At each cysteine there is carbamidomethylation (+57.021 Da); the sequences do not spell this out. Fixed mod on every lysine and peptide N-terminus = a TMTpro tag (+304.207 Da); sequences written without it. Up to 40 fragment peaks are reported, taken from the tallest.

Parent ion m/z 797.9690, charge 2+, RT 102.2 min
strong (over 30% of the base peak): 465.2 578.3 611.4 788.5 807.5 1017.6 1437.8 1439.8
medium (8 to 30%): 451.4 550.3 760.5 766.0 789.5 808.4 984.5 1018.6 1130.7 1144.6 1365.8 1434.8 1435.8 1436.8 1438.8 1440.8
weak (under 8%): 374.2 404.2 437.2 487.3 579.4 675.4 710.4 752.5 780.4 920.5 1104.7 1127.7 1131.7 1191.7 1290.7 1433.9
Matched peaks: y1 451.4, y2 611.4, y3 710.4, y4 807.5, y4++ 404.2, y5 920.5, y6 1017.6, y7 1130.7, b1 465.2, b2 578.3, b3 675.4, b4 788.5, b6 984.5, b7 1144.6, a1 437.2, a2 550.3, a4 760.5, b2 13C 579.4, b4 13C 789.5, y4 13C 808.4, y6 13C 1018.6, y7 13C 1131.7
Proposed peptide: CLPLPVCK
How sure: high, 99%
Mods: only the fixed ones; Molecular formula: C59[13C]14H125N13[15N]4O17S2; Precursor error: +0.2 ppm; Bond coverage: 7 of 7; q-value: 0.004; Measured neutral mass: 1593.923 Da

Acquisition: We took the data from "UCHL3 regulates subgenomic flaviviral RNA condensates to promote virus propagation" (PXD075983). Organism of origin: Homo sapiens. Recorded for this sample: strain: HEK293; material: streptavidin pulldown of cell lysate; extract: biotinylated proteins (BASU proximity labelling, streptavidin enrichment); mixed conditions: ZIKV sfRNA-BoxB or control RNA motif, Zika virus or mock infection. Enzyme: trypsin. Recorded with CID fragmentation (instrument: Q Exactive HF). MS2 resolution: low (0.5 m/z tolerance).